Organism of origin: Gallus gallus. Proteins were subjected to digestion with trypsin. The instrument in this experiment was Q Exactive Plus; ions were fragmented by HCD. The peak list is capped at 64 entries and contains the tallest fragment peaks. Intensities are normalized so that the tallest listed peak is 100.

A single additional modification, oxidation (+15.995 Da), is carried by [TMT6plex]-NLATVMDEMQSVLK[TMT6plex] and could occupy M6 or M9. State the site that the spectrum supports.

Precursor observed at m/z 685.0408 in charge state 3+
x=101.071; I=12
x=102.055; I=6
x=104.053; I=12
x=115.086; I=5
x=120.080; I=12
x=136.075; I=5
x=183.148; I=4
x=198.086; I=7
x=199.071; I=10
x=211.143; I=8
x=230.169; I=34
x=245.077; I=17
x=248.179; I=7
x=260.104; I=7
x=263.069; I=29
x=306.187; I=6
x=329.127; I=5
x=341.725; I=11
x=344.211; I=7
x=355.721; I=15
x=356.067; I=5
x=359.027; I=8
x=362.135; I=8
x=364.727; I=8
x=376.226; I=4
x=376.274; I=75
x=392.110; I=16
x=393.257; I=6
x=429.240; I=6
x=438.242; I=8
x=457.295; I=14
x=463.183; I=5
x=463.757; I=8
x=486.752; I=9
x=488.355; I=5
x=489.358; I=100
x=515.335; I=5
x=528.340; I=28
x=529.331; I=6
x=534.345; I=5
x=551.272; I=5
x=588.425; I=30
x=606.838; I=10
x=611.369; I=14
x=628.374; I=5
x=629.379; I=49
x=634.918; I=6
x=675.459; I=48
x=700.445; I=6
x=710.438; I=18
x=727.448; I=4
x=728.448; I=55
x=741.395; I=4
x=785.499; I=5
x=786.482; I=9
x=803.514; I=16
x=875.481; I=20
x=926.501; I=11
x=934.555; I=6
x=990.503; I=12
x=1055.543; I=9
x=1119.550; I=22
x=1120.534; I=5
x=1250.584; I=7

Result: site M6, [TMT6plex]-NLATVM[Oxidation]DEMQSVLK[TMT6plex]. M6, not M9, is consistent with b_6 at 875.481, b_7 at 990.503 and b_8 at 1119.550.

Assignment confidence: high, 99%
Peak labels: 489.358 is y_2, 376.274 is y_1, 728.448 is b_5, 629.379 is b_4, 675.459 is y_4, 230.169 is cleaved tag, 588.425 is y_3, 263.069 is int. M[Oxidation]D, 1119.550 is b_8, 875.481 is b_6, 710.438 is b_5-H2O, 245.077 is int. DE, 392.110 is int. M[Oxidation]DE, 803.514 is y_5, 611.369 is b_4-H2O, 457.295 is b_2, 104.053 is immonium M, 990.503 is b_7, 101.071 is immonium Q, 786.482 is y_5-NH3, 362.135 is int. VM[Oxidation]D, 344.211 is b_1, 260.104 is int. MQ, 1250.584 is b_9, 934.555 is y_6, 393.257 is y_5-H2O²⁺, 102.055 is immonium E, 785.499 is y_5-H2O, 463.183 is int. TVM[Oxidation]D